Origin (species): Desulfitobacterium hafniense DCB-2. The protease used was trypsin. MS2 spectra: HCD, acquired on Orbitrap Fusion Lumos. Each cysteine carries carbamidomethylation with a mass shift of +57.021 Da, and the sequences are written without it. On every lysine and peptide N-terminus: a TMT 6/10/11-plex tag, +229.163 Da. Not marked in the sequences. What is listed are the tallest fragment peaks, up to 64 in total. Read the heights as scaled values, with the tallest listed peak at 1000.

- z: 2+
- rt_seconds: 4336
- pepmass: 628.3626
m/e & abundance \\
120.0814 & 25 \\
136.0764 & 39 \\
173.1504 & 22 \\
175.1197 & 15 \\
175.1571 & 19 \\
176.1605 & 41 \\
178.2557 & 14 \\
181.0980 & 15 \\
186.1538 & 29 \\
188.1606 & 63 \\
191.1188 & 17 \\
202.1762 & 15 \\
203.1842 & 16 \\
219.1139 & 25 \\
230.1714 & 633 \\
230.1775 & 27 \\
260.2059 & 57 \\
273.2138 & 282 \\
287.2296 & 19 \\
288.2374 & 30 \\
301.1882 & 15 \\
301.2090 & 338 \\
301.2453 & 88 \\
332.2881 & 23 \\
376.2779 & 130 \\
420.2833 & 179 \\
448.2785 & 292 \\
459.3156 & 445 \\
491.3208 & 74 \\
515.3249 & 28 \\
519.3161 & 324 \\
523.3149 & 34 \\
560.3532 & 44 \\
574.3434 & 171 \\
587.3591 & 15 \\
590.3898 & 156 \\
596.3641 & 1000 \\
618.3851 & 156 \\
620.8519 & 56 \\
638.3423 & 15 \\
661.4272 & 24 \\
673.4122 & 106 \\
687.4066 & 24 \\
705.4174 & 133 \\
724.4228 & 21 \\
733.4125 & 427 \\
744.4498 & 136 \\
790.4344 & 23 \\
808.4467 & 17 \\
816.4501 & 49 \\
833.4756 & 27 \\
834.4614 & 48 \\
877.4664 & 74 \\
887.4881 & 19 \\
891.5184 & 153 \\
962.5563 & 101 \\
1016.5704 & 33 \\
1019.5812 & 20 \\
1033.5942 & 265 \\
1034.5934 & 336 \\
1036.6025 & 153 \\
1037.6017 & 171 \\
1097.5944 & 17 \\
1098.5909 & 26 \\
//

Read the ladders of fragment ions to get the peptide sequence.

The precursor m/z of 628.3626 at charge 2+ translates to a neutral mass of 1254.711 Da.

Beginning at water plus a proton (19.018), read the y ions from the C-terminus:
y1 376.2779: +357.2601 = K(+229.16)
y2 523.3149: +147.0370 = M(+15.99)
y3 638.3423: +115.0274 = D
y5 808.4467: +170.1044 = a gap that may be A + V, or G + L/I (this step gives no order)
From the last y ion to the intact peptide (MH+): 447.27 = a gap that may be A + F, after taking off the terminal +229.16 (this step gives no order)

b series | from N-terminus | start H+ (1.007):
b1 301.2090: +300.2017 = A with the terminal +229.16
b2 448.2785: +147.0695 = F
b3 519.3161: +71.0376 = A
b4 618.3851: +99.0690 = V
b5 733.4125: +115.0274 = D
How far from the last b ion to MH+ minus water? 504.29 = a gap that may be K(+229.16) + M(+15.99) (this step gives no order)

Sequence matched: AFAVDM(ox)K (theoretical mass 1254.705 Da).

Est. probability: 99%
Assignments:
- 596.3641: parent-CH4SO++
- 230.1714: cleaved tag
- 459.3156: y2-CH4SO
- 733.4125: b5
- 301.2090: b1
- 519.3161: b3
- 448.2785: b2
- 273.2138: a1
- 420.2833: a2
- 574.3434: y3-CH4SO
- 618.3851: b4
- 590.3898: a4
- 891.5184: y6-CH4SO
- 744.4498: y5-CH4SO
- 705.4174: a5
- 376.2779: y1
- 673.4122: y4-CH4SO
- 491.3208: a3
- 816.4501: b6-CH4SO
- 523.3149: y2
- 120.0814: imm F
- 790.4344: y5-H2O
- 808.4467: y5
- 638.3423: y3